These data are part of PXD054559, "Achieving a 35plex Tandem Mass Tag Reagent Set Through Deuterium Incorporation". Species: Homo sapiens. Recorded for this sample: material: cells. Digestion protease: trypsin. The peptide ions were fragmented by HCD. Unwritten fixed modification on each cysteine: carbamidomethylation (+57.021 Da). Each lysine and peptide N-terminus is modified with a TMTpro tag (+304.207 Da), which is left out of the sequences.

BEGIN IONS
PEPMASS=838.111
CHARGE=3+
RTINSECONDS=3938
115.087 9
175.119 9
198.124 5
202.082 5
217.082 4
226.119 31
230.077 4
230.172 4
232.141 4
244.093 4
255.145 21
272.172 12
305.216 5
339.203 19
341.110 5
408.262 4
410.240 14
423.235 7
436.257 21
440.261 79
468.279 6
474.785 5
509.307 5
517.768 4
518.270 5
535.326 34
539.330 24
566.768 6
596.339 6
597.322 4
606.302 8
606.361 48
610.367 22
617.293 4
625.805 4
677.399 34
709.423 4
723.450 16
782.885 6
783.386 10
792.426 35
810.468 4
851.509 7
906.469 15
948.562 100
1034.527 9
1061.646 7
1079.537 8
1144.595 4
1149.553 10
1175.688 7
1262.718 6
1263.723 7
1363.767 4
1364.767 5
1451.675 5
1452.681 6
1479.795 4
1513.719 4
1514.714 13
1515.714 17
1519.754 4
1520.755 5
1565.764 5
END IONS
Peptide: MVAADNQDTSNLPQLAVPAPR (near certain)
Elemental formula: C101[13C]7H179N29[15N]2O35S | Calculated mass: 2511.3076 Da | Bond coverage: 19 of 20 | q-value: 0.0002 | Source protein: Ankyrin repeat and KH domain-containing protein 1 (ANKHD1, Q8IWZ3) | Organism: Homo sapiens | Measured neutral mass: 2511.311 Da | Order not fixed by the main ion series: P18-A19
Peaks accounted for:
948.562 → y9
440.261 → y4
606.361 → b3
792.426 → b5
677.399 → b4
535.326 → b2
226.119 → int(PQ)
539.330 → y5
610.367 → y6
436.257 → b1
255.145 → y2-NH3
339.203 → int(LPQ)
723.450 → y7
906.469 → b6
410.240 → int(PQLA)
272.172 → y2
1149.553 → b8
175.119 → y1
1034.527 → b7
851.509 → y8
1175.688 → y11
423.235 → y4-NH3
1061.646 → y10
1263.723 → y12 isotope
1262.718 → y12
1452.681 → b11 isotope
474.785 → y9 2+
198.124 → int(PQ-CO)
305.216 → cleaved tag
509.307 → int(PQLAV)
1364.767 → y13 isotope
202.082 → int(SN)
1451.675 → b11
230.077 → int(DN)
244.093 → int(QD)
1363.767 → y13
408.262 → a1
217.082 → int(DT)